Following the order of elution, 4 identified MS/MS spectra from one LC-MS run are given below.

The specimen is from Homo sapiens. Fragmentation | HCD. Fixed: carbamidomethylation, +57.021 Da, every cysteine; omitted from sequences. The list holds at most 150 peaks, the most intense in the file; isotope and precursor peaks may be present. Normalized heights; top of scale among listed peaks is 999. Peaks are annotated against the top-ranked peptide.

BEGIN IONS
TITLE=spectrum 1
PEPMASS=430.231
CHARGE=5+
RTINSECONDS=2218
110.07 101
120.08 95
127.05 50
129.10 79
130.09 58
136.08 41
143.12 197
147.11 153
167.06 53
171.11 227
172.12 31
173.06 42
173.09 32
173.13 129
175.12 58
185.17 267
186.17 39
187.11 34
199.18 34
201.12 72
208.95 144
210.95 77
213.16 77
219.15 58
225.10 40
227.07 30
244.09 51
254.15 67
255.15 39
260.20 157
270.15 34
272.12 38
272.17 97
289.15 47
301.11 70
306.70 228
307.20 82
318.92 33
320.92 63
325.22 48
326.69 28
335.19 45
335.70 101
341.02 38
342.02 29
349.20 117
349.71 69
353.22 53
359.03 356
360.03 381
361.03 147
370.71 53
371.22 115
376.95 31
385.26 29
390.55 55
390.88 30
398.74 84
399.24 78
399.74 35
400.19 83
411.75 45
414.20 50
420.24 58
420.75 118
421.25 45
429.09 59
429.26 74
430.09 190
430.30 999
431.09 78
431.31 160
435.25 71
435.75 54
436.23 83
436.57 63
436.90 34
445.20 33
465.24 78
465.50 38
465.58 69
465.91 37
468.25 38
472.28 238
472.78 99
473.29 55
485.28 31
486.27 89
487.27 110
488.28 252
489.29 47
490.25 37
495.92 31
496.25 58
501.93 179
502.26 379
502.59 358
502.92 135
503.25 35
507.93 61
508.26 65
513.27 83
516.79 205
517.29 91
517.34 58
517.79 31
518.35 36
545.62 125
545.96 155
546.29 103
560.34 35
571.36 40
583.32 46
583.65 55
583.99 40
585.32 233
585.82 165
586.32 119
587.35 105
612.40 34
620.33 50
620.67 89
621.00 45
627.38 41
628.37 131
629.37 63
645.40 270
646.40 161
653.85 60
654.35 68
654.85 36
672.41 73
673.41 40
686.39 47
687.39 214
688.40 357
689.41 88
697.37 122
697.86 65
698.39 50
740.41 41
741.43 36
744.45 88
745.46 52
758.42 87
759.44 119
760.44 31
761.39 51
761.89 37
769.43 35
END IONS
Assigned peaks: y1 +R at 175.12, y2 +P at 272.17, y5 +AIR at 612.40, y5^2 at 306.70, y8^2 +AAD at 435.25, y9^2 +Y at 516.79, y10^2 +H at 585.32, y10^3 at 390.55, y11^2 +H at 653.85, y11^3 at 436.23, y12^3 +S at 465.24, y13^2 +Q at 761.39, y13^3 at 507.93, y14^3 +I at 545.62, y15^3 +L at 583.32, b3 +VGD at 272.12, b4 +Q at 400.19, b5 +L at 513.27, y2-NH3 at 255.15, a2 at 129.10, a5 at 485.28, internal-GDQ at 301.11, internal-GDQL at 414.20, immonium H at 110.07, immonium Y at 136.08, y5^2+i at 307.20, y10^3+i at 390.88, y8^2+i at 435.75, y11^3+i at 436.57, y11^3+2i at 436.90, y12^3+i at 465.58, y12^3+2i at 465.91, y13^3+i at 508.26, y9^2+i at 517.29, y9^2+2i at 517.79, y14^3+i at 545.96, y14^3+2i at 546.29, y15^3+i at 583.65, y15^3+2i at 583.99, y10^2+i at 585.82, y11^2+i at 654.35, y11^2+2i at 654.85, y13^2+i at 761.89
Sequence: VGDQLIQSHHYAADAIRPR 99%
Mods: none | Intensity explained: 23% | Measured neutral mass: 2146.119 Da

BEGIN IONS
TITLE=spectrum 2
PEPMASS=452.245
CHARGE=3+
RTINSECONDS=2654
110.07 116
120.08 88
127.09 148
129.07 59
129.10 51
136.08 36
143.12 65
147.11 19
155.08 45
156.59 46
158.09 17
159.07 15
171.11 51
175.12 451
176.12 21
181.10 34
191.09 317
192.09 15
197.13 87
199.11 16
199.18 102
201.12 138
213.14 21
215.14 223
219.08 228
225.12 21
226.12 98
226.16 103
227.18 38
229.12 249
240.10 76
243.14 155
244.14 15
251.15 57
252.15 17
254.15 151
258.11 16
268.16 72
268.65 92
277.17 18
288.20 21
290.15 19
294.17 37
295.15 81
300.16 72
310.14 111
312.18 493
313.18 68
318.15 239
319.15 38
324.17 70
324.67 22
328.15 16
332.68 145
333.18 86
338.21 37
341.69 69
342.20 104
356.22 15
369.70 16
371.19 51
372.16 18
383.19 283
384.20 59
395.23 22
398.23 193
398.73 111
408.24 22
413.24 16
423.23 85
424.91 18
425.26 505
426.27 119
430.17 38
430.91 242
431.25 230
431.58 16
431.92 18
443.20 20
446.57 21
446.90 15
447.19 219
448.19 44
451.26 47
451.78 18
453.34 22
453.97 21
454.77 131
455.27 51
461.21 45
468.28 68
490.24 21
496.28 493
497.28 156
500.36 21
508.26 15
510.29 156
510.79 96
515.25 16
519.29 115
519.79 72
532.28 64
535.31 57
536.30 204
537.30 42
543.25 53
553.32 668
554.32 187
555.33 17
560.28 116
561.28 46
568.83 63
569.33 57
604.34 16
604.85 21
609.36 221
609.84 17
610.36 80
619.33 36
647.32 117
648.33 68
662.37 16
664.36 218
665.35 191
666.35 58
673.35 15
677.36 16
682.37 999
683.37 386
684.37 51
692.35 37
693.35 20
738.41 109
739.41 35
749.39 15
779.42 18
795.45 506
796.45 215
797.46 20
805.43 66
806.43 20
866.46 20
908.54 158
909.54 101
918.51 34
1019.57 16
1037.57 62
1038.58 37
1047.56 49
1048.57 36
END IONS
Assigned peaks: y1 +R at 175.12, y2 +H at 312.18, y2^2 at 156.59, y3 +L at 425.26, y3^2 at 213.14, y4 +Q at 553.32, y4^2 at 277.17, y5 +E at 682.37, y5^2 at 341.69, y6 +I at 795.45, y6^2 at 398.23, y7 +I at 908.54, y7^2 at 454.77, y8 +E at 1037.57, y8^2 at 519.29, y9^2 +V at 568.83, b2 +M[Oxidation]A at 219.08, b3 +V at 318.15, b4 +E at 447.19, b5 +I at 560.28, y1-NH3 at 158.09, y2-H2O at 294.17, y2-NH3 at 295.15, y3-NH3 at 408.24, y4-H2O at 535.31, y4-NH3 at 536.30, y4-NH3^2 at 268.65, y5-H2O at 664.36, y5-H2O^2 at 332.68, y8-H2O at 1019.57, y8-H2O^2 at 510.29, b2-CH4SO at 155.08, b3-CH4SO at 254.15, b4-CH4SO at 383.19, b5-CH4SO at 496.28, b6-CH4SO at 609.36, b7-CH4SO at 738.41, b8-CH4SO at 866.46, a2 at 191.09, a3 at 290.15, a5 at 532.28, p-CH4SO^3 at 430.91, p-NH3^3 at 446.57, internal-AV-CO at 143.12, internal-AV at 171.11, internal-II-CO at 199.18, internal-VE-CO at 201.12, internal-EI-CO at 215.14, internal-EI-H2O at 225.12, internal-II at 227.18, internal-VE at 229.12, internal-EQ-H2O at 240.10, internal-EI at 243.14, internal-LH at 251.15, internal-EQ at 258.11, internal-AVE at 300.16, internal-EII-H2O at 338.21, internal-VEI at 342.20, internal-EII at 356.22, internal-IEQ at 371.19, internal-AVEI at 413.24, internal-EQLH at 508.26, immonium H at 110.07, y1+i at 176.12, a2+i at 192.09, internal-EI+i at 244.14, y2+i at 313.18, b3+i at 319.15, y5-H2O^2+i at 333.18, b4-CH4SO+i at 384.20, y6^2+i at 398.73, y3+i at 426.27, p-CH4SO^3+i at 431.25, p-CH4SO^3+2i at 431.58, p-CH4SO^3+3i at 431.92, p-NH3^3+i at 446.90, b4+i at 448.19, y7^2+i at 455.27, b5-CH4SO+i at 497.28, y8-H2O^2+i at 510.79, y8^2+i at 519.79, y4-NH3+i at 537.30, y4+i at 554.32, y4+2i at 555.33, b5+i at 561.28, y9^2+i at 569.33, b6-CH4SO+i at 610.36, y5+i at 683.37, y5+2i at 684.37, b7-CH4SO+i at 739.41, y6+i at 796.45, y6+2i at 797.46, y7+i at 909.54, y8+i at 1038.58
Sequence: M[Oxidation]AVEIIEQLHR 99%
Mods: oxidation on M1 | Intensity explained: 83% | Measured neutral mass: 1353.713 Da

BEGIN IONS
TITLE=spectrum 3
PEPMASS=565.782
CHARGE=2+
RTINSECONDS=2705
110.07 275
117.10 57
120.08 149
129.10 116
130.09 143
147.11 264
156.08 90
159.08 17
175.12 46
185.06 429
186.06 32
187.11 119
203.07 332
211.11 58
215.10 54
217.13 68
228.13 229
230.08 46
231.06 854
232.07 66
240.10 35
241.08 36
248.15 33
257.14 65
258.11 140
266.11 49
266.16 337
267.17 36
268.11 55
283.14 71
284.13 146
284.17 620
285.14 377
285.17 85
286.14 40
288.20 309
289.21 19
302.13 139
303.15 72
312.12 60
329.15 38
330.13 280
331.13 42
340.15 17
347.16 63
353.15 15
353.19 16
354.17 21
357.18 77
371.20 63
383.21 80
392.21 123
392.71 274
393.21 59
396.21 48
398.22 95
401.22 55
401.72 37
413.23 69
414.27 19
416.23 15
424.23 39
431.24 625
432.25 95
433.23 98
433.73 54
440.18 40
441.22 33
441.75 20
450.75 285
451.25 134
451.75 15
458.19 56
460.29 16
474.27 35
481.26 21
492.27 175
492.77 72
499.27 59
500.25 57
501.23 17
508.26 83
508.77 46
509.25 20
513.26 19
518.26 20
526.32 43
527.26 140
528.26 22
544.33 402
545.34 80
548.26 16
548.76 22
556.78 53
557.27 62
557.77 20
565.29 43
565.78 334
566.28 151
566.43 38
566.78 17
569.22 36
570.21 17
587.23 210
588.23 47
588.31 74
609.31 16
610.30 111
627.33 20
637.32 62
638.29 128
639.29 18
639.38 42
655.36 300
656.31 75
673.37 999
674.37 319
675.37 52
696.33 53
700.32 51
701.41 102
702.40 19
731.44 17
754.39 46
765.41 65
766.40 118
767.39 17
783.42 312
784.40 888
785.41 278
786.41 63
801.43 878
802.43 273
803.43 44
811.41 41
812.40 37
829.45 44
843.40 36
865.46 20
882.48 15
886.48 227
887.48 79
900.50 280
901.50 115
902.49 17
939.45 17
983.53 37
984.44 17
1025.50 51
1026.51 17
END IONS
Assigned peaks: y1 +K at 147.11, y2 +H at 284.17, y3 +F at 431.24, y4 +I at 544.33, y5 +E at 673.37, y6 +Q at 801.43, y6^2 at 401.22, y7 +V at 900.50, y7^2 at 450.75, y8^2 +D at 508.26, b2 +DD at 231.06, b3 +V at 330.13, b4 +Q at 458.19, b5 +E at 587.23, b6 +I at 700.32, b8 +FH at 984.44, y1-H2O at 129.10, y1-NH3 at 130.09, y2-H2O at 266.16, y3-H2O at 413.23, y4-H2O at 526.32, y5-H2O at 655.36, y6-H2O at 783.42, y6-NH3 at 784.40, y6-H2O^2 at 392.21, y6-NH3^2 at 392.71, y7-H2O^2 at 441.75, b3-H2O at 312.12, b4-H2O at 440.18, b5-H2O at 569.22, b5-NH3 at 570.21, a2 at 203.07, a3 at 302.13, p-H2O^2 at 556.78, p-NH3^2 at 557.27, p^2 at 565.78, internal-DV-CO at 187.11, internal-DV at 215.10, internal-VQ at 228.13, internal-QE-H2O at 240.10, internal-FH-CO at 257.14, internal-QE at 258.11, internal-FH at 285.14, internal-VQE at 357.18, internal-QEI at 371.20, internal-IFH at 398.22, internal-QEIF at 518.26, internal-EIFH at 527.26, immonium H at 110.07, immonium F at 120.08, b2+i at 232.07, y2-H2O+i at 267.17, y2+i at 285.17, internal-FH+i at 286.14, b3+i at 331.13, y6-NH3^2+i at 393.21, y6^2+i at 401.72, y3+i at 432.25, y7^2+i at 451.25, y7^2+2i at 451.75, y8^2+i at 508.77, internal-EIFH+i at 528.26, p-NH3^2+i at 557.77, p^2+i at 566.28, p^2+2i at 566.78, b5+i at 588.23, y5+i at 674.37, y5+2i at 675.37, y6-NH3+i at 785.41, y6-NH3+2i at 786.41, y6+i at 802.43, y6+2i at 803.43, y7+i at 901.50
Sequence: DDVQEIFHK 99%
Mods: none | Intensity explained: 75% | Measured neutral mass: 1129.549 Da

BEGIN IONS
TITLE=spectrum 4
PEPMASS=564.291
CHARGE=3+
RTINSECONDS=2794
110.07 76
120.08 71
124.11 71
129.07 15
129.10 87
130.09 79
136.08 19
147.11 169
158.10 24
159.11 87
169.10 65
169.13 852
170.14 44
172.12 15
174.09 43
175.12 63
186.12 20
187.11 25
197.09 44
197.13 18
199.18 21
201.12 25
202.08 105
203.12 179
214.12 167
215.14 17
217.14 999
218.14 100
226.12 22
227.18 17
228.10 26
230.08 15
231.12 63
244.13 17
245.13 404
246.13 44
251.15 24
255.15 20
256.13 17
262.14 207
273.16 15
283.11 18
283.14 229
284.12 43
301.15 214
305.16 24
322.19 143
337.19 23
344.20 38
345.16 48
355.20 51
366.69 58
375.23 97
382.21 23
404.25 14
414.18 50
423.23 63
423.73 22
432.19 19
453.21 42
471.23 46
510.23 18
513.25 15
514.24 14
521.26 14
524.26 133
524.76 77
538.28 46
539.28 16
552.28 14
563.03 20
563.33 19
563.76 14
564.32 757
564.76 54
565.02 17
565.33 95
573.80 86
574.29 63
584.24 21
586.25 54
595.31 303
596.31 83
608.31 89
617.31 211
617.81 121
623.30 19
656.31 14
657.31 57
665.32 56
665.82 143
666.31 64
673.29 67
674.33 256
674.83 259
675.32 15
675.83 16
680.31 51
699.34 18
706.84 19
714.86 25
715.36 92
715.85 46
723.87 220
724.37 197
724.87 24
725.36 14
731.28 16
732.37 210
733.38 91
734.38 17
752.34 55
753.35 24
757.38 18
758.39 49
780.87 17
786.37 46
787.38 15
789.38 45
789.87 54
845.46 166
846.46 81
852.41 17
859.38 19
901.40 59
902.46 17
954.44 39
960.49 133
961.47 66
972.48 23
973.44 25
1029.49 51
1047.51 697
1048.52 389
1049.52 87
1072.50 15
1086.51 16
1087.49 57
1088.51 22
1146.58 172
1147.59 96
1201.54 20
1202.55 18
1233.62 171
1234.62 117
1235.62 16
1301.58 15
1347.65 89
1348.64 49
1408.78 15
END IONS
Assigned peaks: y1 +K at 147.11, y2 +D at 262.14, y3 +I at 375.23, y4 +Y at 538.28, y5 +G at 595.31, y6 +H at 732.37, y6^2 at 366.69, y7 +L at 845.46, y7^2 at 423.23, y8 +D at 960.49, y9 +S at 1047.51, y9^2 at 524.26, y10 +V at 1146.58, y10^2 at 573.80, y11 +S at 1233.62, y11^2 at 617.31, y12 +N at 1347.65, y12^2 at 674.33, y13^2 +V at 723.87, y14^2 +M at 789.38, b2 +IM at 245.13, b3 +V at 344.20, b13^2 at 715.36, y1-H2O at 129.10, y1-NH3 at 130.09, y2-H2O at 244.13, y4-NH3 at 521.26, y9-H2O at 1029.49, y11-H2O^2 at 608.31, y12-H2O^2 at 665.32, y12-NH3^2 at 665.82, y13-H2O^2 at 714.86, y14-NH3^2 at 780.87, b13-NH3^2 at 706.84, a2 at 217.14, internal-SV-CO at 159.11, internal-SV-H2O at 169.10, internal-NS-CO at 174.09, internal-VN-CO at 186.12, internal-SV at 187.11, internal-NS at 202.08, internal-MV-CO at 203.12, internal-VN at 214.12, internal-MV at 231.12, internal-LH at 251.15, internal-VNS-H2O at 283.14, internal-VNS at 301.15, internal-MVN at 345.16, internal-SDLH at 453.21, immonium H at 110.07, immonium Y at 136.08, a2+i at 218.14, b2+i at 246.13, y7^2+i at 423.73, y9^2+i at 524.76, y4+i at 539.28, y5+i at 596.31, y11^2+i at 617.81, y12^2+i at 674.83, y13^2+i at 724.37, y13^2+2i at 724.87, y6+i at 733.38, y6+2i at 734.38, y7+i at 846.46, y9+i at 1048.52, y9+2i at 1049.52, y10+i at 1147.59, y11+i at 1234.62, y11+2i at 1235.62, y12+i at 1348.64
Sequence: IMVNSVSDLHGYIDK 99%
Mods: none | Intensity explained: 68% | Measured neutral mass: 1689.851 Da